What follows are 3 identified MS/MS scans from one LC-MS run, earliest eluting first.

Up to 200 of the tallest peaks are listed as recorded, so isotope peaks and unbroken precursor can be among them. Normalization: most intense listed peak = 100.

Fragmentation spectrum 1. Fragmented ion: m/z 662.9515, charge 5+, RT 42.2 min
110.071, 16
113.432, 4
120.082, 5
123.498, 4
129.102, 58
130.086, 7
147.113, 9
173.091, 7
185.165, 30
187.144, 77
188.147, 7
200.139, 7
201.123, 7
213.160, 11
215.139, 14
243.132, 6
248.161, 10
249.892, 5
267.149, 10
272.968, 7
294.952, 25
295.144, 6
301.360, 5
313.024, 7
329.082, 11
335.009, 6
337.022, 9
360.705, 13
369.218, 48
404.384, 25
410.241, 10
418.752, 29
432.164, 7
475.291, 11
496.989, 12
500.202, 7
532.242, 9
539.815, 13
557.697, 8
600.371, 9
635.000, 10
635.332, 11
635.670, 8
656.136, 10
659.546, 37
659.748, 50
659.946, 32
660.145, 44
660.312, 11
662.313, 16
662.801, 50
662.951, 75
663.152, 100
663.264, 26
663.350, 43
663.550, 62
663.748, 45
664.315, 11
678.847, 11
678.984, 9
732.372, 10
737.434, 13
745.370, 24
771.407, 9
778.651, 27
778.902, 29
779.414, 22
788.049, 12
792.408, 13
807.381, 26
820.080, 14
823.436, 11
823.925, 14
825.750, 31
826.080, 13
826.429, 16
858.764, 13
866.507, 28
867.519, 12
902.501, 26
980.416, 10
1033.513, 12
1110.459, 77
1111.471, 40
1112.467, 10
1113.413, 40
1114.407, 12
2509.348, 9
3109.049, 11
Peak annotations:
147.113 y1
248.161 y2
475.291 y4
902.501 y8
823.436 y15++
635.000 y17+++
788.049 y21+++
825.750 y22+++
858.764 y23+++
200.139 b2
600.371 b6
737.434 b7
369.218 b7++
418.752 b8++
539.815 b10++
732.372 b20+++
129.102 y1-H2O
130.086 y1-NH3
360.705 b7-NH3++
410.241 b8-NH3++
659.546 precursor-NH3^5
662.951 precursor^5
110.071 imm. H
635.332 y17+++ M+1
635.670 y17+++ M+2
659.748 precursor-NH3^5 M+1
659.946 precursor-NH3^5 M+2
660.145 precursor-NH3^5 M+3
663.152 precursor^5 M+1
663.350 precursor^5 M+2
663.550 precursor^5 M+3
826.080 y22+++ M+1
Candidate: KASLSLHVLETNDEKDQTANLTNQGKNITK [probable]

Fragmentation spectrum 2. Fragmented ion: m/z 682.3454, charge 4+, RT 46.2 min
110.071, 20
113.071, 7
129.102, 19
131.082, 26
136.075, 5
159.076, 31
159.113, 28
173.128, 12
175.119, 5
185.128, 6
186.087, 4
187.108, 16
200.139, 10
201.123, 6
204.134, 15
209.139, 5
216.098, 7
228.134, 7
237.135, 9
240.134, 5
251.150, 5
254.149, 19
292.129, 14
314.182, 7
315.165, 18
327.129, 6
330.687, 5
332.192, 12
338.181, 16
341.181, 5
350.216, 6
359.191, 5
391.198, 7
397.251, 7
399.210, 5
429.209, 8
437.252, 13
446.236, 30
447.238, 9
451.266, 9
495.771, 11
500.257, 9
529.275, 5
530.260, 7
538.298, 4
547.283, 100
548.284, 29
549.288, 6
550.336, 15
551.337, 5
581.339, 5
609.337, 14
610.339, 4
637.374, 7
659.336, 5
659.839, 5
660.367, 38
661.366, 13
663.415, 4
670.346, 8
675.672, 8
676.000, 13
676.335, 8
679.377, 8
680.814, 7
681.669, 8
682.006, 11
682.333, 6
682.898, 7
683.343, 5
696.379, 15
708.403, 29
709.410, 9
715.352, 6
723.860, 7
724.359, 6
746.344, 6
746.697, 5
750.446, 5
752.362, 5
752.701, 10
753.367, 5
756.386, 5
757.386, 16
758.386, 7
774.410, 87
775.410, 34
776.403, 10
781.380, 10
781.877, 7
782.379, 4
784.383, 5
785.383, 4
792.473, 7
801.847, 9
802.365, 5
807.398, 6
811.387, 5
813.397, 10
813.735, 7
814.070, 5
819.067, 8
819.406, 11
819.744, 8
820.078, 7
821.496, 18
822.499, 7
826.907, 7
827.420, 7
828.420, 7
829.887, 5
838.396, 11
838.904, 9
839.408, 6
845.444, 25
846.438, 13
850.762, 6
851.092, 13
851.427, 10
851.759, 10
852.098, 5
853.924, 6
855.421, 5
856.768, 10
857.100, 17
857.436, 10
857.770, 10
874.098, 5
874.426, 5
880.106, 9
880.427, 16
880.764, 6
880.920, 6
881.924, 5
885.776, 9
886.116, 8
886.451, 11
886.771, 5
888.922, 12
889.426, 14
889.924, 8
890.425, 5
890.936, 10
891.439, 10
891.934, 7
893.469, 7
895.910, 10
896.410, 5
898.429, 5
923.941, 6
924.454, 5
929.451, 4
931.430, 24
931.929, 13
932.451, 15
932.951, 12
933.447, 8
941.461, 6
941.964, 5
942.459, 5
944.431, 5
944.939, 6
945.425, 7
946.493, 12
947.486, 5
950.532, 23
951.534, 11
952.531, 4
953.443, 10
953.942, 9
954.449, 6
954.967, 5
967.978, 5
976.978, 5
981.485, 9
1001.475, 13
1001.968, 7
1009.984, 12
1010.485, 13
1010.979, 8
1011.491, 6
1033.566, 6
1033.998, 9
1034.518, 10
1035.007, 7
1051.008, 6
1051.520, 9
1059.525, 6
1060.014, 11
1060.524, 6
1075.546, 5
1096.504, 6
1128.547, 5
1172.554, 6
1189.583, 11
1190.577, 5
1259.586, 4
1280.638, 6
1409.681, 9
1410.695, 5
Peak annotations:
204.134 y2
332.192 y3
446.236 y4
547.283 y5
660.367 y6
330.687 y6++
774.410 y7
845.444 y8
946.493 y9
1189.583 y11
659.336 y12++
723.860 y13++
781.380 y14++
838.396 y15++
888.922 y16++
953.443 y17++
1009.984 y18++
1059.525 y19++
752.362 y20+++
819.067 y22+++
856.768 y23+++
885.776 y24+++
159.076 b2
359.191 b4
609.337 b6
708.403 b7
821.496 b8
950.532 b9
1280.638 b12
1409.681 b13
826.907 b15++
890.936 b16++
941.461 b17++
976.978 b18++
1033.998 b19++
129.102 y1-H2O
187.108 y2-NH3
314.182 y3-H2O
315.165 y3-NH3
429.209 y4-NH3
529.275 y5-H2O
530.260 y5-NH3
756.386 y7-H2O
757.386 y7-NH3
1172.554 y11-NH3
715.352 y13-NH3++
829.887 y15-NH3++
944.431 y17-H2O++
944.939 y17-NH3++
1001.475 y18-NH3++
1051.008 y19-NH3++
254.149 b3-H2O
341.181 b4-H2O
1033.566 b10-H2O
932.451 b17-H2O++
967.978 b18-H2O++
131.082 a2
581.339 a6
173.128 internal SL-CO
186.087 internal AN
200.139 internal NL-CO
201.123 internal SL
209.139 internal HV-CO
216.098 internal TN
228.134 internal NL
237.135 internal HV
251.150 internal LH
338.181 internal SLH
350.216 internal LHV
437.252 internal SLHV
451.266 internal LSLH
110.071 imm. H
447.238 y4 M+1
548.284 y5 M+1
549.288 y5 M+2
610.339 b6 M+1
659.839 y12++ M+1
661.366 y6 M+1
709.410 b7 M+1
724.359 y13++ M+1
752.701 y20+++ M+1
758.386 y7-NH3 M+1
775.410 y7 M+1
781.877 y14++ M+1
782.379 y14++ M+2
819.406 y22+++ M+1
819.744 y22+++ M+2
820.078 y22+++ M+3
822.499 b8 M+1
838.904 y15++ M+1
839.408 y15++ M+2
857.100 y23+++ M+1
857.436 y23+++ M+2
857.770 y23+++ M+3
886.116 y24+++ M+1
886.451 y24+++ M+2
889.426 y16++ M+1
889.924 y16++ M+2
890.425 y16++ M+3
891.439 b16++ M+1
891.934 b16++ M+2
932.951 b17-H2O++ M+1
933.447 b17-H2O++ M+2
941.964 b17++ M+1
942.459 b17++ M+2
951.534 b9 M+1
952.531 b9 M+2
953.942 y17++ M+1
954.449 y17++ M+2
1001.968 y18-NH3++ M+1
1010.485 y18++ M+1
1010.979 y18++ M+2
1190.577 y11 M+1
1410.695 b13 M+1
Candidate: ASLSLHVLETNDEKDQTANLTNQGK [secure]

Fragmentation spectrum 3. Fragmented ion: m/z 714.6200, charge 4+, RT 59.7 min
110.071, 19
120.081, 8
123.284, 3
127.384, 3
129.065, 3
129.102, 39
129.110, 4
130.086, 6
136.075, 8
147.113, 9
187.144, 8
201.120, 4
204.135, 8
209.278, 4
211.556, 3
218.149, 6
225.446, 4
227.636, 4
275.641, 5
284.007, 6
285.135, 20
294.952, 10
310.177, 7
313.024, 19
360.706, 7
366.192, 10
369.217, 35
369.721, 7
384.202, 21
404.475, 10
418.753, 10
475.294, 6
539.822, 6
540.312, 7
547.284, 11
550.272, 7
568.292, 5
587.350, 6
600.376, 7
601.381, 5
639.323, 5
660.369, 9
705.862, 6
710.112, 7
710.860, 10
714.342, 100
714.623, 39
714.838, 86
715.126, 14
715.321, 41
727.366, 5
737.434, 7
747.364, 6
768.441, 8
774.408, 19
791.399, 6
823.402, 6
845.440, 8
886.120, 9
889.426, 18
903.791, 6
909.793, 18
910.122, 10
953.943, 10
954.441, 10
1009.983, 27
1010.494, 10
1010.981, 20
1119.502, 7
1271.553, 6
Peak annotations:
147.113 y1
204.135 y2
547.284 y5
660.369 y6
774.408 y7
845.440 y8
1009.983 y18++
600.376 b6
737.434 b7
369.217 b7++
418.753 b8++
475.294 b9++
539.822 b10++
129.102 y1-H2O
130.086 y1-NH3
360.706 b7-NH3++
710.112 precursor-NH3++++
110.071 imm. H
369.721 b7++ M+1
601.381 b6 M+1
Candidate: KASLSLHVLETNDEKDQTANLTNQGK at M+1 [probable]

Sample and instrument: Species sampled: Homo sapiens. Digest: trypsin. MS2 fragmentation method: HCD.